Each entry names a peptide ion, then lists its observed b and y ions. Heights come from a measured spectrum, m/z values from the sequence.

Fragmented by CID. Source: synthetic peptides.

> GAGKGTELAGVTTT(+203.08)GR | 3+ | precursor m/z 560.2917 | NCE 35
186.087:3 [b3]
471.256:3 [b11 2+]
521.780:2 [b12 2+]
738.363:100 [y5]

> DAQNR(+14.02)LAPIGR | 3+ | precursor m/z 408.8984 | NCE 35
187.071:2 [b2]
221.642:23 [y4 2+]
232.140:2 [y2]
257.161:2 [y5 2+]
300.148:2 [b5 2+]
313.703:1 [y6 2+]
315.130:1 [b3]
345.224:3 [y3]
356.690:11 [b6 2+]
392.209:100 [b7 2+]
398.761:2 [y7 2+]
440.735:1 [b8 2+]
442.277:73 [y4]
455.783:6 [y8 2+]
513.314:8 [y5]
519.812:15 [y9 2+]
599.290:2 [b5]
626.398:1 [y6]
712.374:2 [b6]
783.411:9 [b7]

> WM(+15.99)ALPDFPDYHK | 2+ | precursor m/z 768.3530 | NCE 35
334.122:11 [b2]
405.159:23 [b3]
447.235:4 [y3]
509.735:2 [y8 2+]
518.243:26 [b4]
659.315:14 [y5]
675.313:3 [y11 2+]
695.300:4 [b11 2+]
730.323:8 [b6]
806.383:19 [y6]
877.391:6 [b7]
921.410:2 [y7]
1018.463:100 [y8]
1089.471:4 [b9]
1131.547:10 [y9]
1202.584:22 [y10]
1252.534:1 [b10]
1349.620:1 [y11]
1389.593:2 [b11]

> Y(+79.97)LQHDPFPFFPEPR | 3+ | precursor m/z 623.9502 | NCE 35
249.637:6 [y4 2+]
272.172:8 [y2]
323.171:8 [y5 2+]
357.121:1 [b2]
417.663:4 [b6 2+]
445.232:100 [y7 2+]
485.180:2 [b3]
491.197:10 [b7 2+]
498.267:47 [y4]
518.766:2 [y8 2+]
539.723:12 [b8 2+]
567.293:4 [y9 2+]
613.258:13 [b9 2+]
645.336:20 [y5]
686.792:69 [b10 2+]
735.318:2 [b11 2+]
737.265:3 [b5]
757.365:2 [y12 2+]
792.404:8 [y6]
799.839:5 [b12 2+]
834.318:6 [b6]
848.366:2 [b13 2+]
889.457:27 [y7]
981.387:58 [b7]
1225.508:4 [b9]
1372.576:2 [b10]

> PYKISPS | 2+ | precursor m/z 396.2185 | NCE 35
203.103:74 [y2]
261.123:27 [b2]
290.135:20 [y3]
295.171:1 [b5 2+]
343.697:73 [b6 2+]
347.692:2 [y6 2+]
389.218:21 [b3]
403.219:2 [y4]
502.302:28 [b4]
531.314:100 [y5]
589.334:50 [b5]
686.387:13 [b6]
694.377:93 [y6]

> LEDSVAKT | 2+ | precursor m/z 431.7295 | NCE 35
243.134:48 [b2]
248.160:7 [y2]
319.198:12 [y3]
358.161:17 [b3]
372.200:7 [b7 2+]
375.187:2 [y7 2+]
418.266:6 [y4]
445.193:1 [b4]
505.298:14 [y5]
544.261:10 [b5]
615.298:12 [b6]
620.325:100 [y6]
743.393:24 [b7]
749.368:11 [y7]

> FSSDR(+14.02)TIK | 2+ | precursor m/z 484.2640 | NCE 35
147.113:11 [y1]
235.108:19 [b2]
260.197:4 [y2]
266.184:3 [y4 2+]
304.145:5 [b5 2+]
323.698:1 [y5 2+]
354.669:1 [b6 2+]
361.245:4 [y3]
367.214:29 [y6 2+]
410.730:44 [y7 2+]
411.211:11 [b7 2+]
437.167:21 [b4]
531.361:38 [y4]
607.283:5 [b5]
646.388:11 [y5]
708.331:13 [b6]
733.420:57 [y6]
820.452:19 [y7]
821.415:100 [b7]

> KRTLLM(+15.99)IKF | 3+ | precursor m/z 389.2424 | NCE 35
166.086:74 [y1]
250.171:6 [b4 2+]
277.654:15 [y4 2+]
294.181:21 [y2]
306.713:21 [b5 2+]
334.196:21 [y5 2+]
380.231:6 [b6 2+]
407.265:41 [y3]
436.773:32 [b7 2+]
499.335:9 [b4]
500.820:79 [b8 2+]
519.312:41 [y8 2+]
554.301:100 [y4]
612.419:15 [b5]
667.385:15 [y5]
759.455:6 [b6]
872.539:12 [b7]

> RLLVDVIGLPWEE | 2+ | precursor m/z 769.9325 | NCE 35
277.103:2 [y2]
482.345:3 [b4]
560.235:89 [y4]
597.372:3 [b5]
631.885:2 [b11 2+]
673.319:4 [y5]
696.440:26 [b6]
730.341:14 [y6]
809.524:22 [b7]
843.425:6 [y7]
866.546:3 [b8]
979.630:100 [b9]
1057.520:2 [y9]
1076.683:1 [b10]
1262.762:4 [b11]

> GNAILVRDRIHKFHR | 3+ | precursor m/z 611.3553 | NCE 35
175.119:8 [y1]
243.109:12 [b3]
294.174:1 [y4 2+]
312.178:4 [y2]
356.193:4 [b4]
362.727:4 [b7 2+]
419.246:5 [y6 2+]
459.246:10 [y3]
469.277:2 [b5]
497.296:88 [y7 2+]
498.291:30 [b9 2+]
554.810:18 [y8 2+]
568.345:4 [b6]
587.341:18 [y4]
623.362:6 [b11 2+]
632.860:1 [y9 2+]
682.395:4 [y10 2+]
687.410:6 [b12 2+]
724.446:18 [b7]
738.937:5 [y11 2+]
760.944:6 [b13 2+]
829.474:100 [b14 2+]
837.484:24 [y6]
839.473:60 [b8]

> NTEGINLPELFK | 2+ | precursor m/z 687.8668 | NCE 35
216.098:11 [b2]
294.181:9 [y2]
345.140:5 [b3]
402.162:8 [b4]
407.265:5 [y3]
487.289:10 [y8 2+]
515.246:17 [b5]
515.800:3 [y9 2+]
536.308:3 [y4]
580.322:15 [y10 2+]
629.289:9 [b6]
630.845:10 [y11 2+]
633.361:100 [y5]
742.373:28 [b7]
746.445:28 [y6]
860.488:88 [y7]
968.468:3 [b9]
973.572:12 [y8]
1030.593:57 [y9]
1081.552:7 [b10]
1159.636:29 [y10]
1228.621:7 [b11]